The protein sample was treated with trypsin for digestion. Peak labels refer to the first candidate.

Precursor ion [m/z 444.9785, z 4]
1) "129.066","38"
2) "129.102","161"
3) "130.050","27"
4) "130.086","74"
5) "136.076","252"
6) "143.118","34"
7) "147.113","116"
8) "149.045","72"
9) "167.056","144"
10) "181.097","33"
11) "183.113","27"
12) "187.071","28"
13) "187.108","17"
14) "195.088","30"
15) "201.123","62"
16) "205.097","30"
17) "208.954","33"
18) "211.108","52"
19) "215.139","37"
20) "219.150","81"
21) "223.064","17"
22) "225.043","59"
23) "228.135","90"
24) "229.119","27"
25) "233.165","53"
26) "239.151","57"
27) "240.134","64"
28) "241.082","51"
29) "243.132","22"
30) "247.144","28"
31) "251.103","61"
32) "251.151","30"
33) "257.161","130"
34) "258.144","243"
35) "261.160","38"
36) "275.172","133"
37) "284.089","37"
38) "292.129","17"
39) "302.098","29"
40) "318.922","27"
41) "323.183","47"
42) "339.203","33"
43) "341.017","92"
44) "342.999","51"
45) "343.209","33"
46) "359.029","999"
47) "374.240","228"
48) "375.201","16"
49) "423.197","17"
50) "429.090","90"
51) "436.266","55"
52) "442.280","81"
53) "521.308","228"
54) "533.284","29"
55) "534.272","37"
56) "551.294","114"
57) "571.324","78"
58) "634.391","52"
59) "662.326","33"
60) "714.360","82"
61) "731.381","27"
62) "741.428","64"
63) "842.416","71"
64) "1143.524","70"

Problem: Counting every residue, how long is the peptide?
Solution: It contains 15 residues.

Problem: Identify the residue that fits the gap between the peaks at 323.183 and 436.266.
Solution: Spacing 113.083 -> leucine or isoleucine (L/I), residue mass 113.084.

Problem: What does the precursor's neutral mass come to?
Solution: Applying (m/z − 1.00728) × 4 yields 1775.885 Da.

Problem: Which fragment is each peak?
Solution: y1-H2O 129.102, y1-NH3 130.086, immonium Y 136.076, y1 147.113, y2-H2O 257.161, y2-NH3 258.144, y4^2+ 261.160, y2 275.172, int. EGD-H2O 284.089, int. EGD 302.098, b3 323.183, y3 374.240, int. FVQ 375.201, int. GHLD 423.197, b4 436.266, y4 521.308, b5-H2O 533.284, b5-NH3 534.272, b5 551.294, y5 634.391, b6 714.360, b7 842.416

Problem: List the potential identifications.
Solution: KGHLDYQEGDLFVQK 0.99
Probably mixed in: FGLEVAPR, 2+, precursor 444.75. Ions: b2 205.097, y3 343.209, y4 442.280, y5 571.324, y7 741.428